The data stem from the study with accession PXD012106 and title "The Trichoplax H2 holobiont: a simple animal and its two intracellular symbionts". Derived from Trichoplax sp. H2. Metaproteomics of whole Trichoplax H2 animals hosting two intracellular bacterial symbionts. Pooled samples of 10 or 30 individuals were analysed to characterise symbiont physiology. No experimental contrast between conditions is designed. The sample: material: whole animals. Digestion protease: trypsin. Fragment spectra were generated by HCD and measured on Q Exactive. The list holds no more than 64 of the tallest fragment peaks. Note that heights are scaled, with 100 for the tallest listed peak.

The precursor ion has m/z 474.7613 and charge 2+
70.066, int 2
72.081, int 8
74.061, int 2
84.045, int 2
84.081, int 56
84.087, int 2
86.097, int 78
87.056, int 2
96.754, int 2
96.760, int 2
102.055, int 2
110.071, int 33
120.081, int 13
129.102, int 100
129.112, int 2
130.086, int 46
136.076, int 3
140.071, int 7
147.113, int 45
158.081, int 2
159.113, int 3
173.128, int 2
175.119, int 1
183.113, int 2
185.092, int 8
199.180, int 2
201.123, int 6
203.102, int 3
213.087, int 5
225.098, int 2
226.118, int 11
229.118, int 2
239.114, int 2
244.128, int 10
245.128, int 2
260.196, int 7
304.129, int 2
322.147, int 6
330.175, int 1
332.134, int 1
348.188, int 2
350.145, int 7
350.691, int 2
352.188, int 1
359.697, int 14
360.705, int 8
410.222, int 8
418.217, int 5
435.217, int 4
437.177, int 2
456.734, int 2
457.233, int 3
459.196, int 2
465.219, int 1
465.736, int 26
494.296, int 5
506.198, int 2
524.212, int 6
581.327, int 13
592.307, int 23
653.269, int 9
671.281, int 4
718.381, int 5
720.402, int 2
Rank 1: LDKPFSNK, good
Modifications: none
Calculated mass: 947.5076 Da
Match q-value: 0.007
From protein: Calreticulin (TRIADDRAFT_63359, B3S3X6)
Residues: 80-87
Order not fixed by the main ion series: P4-F5, S6-N7
Peak assignments: 70.066 immonium P, 84.081 immonium K-NH3, 86.097 immonium L/I, 87.056 immonium N, 120.081 immonium F, 129.102 y(1)-H2O, 130.086 y(1)-NH3, 147.113 y(1), 201.123 a(2), 229.118 b(2), 244.128 y(2)-NH3, 330.175 y(3)-H2O, 348.188 y(3), 352.188 y(6)-NH3(2+), 360.705 y(6)(2+), 418.217 y(7)(2+), 592.307 y(5), 720.402 y(6)